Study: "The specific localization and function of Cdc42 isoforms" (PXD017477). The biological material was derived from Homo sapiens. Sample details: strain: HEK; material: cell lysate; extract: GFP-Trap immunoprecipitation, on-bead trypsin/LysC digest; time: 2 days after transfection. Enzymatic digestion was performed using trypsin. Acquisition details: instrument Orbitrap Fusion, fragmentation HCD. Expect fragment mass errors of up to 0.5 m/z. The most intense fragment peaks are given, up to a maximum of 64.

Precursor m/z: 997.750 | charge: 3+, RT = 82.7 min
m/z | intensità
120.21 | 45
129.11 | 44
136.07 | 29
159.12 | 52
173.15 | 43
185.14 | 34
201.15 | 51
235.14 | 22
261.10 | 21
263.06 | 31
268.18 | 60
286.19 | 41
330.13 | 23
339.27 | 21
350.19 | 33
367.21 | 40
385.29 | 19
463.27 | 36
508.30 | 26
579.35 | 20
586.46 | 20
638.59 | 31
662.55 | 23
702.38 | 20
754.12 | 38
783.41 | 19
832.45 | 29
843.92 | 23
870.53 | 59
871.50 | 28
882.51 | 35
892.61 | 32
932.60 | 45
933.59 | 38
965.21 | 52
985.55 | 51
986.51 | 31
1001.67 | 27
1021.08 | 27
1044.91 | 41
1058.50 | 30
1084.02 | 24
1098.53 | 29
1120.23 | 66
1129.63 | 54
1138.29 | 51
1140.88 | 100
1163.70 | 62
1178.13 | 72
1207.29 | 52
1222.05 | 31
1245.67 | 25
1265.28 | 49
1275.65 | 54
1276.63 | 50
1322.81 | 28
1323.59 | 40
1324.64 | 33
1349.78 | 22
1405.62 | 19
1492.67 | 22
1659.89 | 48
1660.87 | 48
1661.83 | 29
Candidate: LSFDSSPTSS[+79.9663]TDGHSSYGLDSGFCTISR
Confidence: low
Close rivals: LSFDSSPTSST[+79.9663]DGHSSYGLDSGFCTISR - very low; LSFDSSPTS[+79.9663]STDGHSSYGLDSGFCTISR - very low; LSFDSS[+79.9663]PTSSTDGHSSYGLDSGFCTISR - very low
These differ only in where the modification sits.
Measured neutral mass: 2990.228 Da
Fragment assignments (top candidate): 579.35 y5, 783.41 y7, 870.53 y8, 985.55 y9, 1098.53 y10, 1405.62 y13, 1492.67 y14, 1129.63 y21(2+), 1178.13 y22(2+), 1265.28 y24(2+), 1322.81 y25(2+), 882.51 y25(3+), 201.15 b2, 463.27 b4, 1207.29 b23(2+), 330.13 b3-H2O, 173.15 a2, 843.92 y16(2+) or y24(3+), 965.21 precursor-H3PO4(3+), 120.21 Imm-F, 136.07 Imm-Y, 871.50 y8 isotope, 986.51 y9 isotope